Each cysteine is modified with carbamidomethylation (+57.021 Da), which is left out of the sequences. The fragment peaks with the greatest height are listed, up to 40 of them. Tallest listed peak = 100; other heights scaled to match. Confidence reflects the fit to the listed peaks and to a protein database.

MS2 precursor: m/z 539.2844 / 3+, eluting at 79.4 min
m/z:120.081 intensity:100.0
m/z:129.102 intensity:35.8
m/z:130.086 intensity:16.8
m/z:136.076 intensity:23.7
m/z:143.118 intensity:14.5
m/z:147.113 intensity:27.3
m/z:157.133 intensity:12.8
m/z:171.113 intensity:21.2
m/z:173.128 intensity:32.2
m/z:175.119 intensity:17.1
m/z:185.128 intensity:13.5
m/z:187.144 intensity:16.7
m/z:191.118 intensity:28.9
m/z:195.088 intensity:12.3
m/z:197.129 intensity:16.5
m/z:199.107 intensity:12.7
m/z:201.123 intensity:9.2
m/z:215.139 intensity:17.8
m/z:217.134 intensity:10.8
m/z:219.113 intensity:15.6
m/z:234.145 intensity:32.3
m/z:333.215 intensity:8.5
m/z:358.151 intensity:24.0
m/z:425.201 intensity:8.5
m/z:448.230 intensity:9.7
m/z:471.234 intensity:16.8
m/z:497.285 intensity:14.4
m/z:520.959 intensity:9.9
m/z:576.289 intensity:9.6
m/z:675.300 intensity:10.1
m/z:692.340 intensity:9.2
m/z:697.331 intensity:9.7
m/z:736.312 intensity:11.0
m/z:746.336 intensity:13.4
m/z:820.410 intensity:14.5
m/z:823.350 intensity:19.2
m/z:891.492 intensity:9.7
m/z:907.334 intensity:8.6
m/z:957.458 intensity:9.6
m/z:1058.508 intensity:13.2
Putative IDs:
- FPTLVTHQESLESK, fairly confident, 90%
PTMs: none | Elemental formula: C72H114N18O24 | Theoretical neutral mass: 1614.8253 Da | Error: +3.7 ppm | Bond coverage: 6 of 13
Matched peaks: immonium F at 120.081; y1-H2O at 129.102; y2 at 234.145; y1 at 147.113; y1-NH3 at 130.086; y7 at 820.410; y9 at 1058.508; a2 at 217.134; y8 at 957.458; y6 at 692.340

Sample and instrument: The analysed material came from Glycine max. Conditions of this sample: material: leaf; setting: growth chamber, vermiculite; time: 28 days after planting. The peptides result from digestion with trypsin. Spectrometer: Q Exactive HF.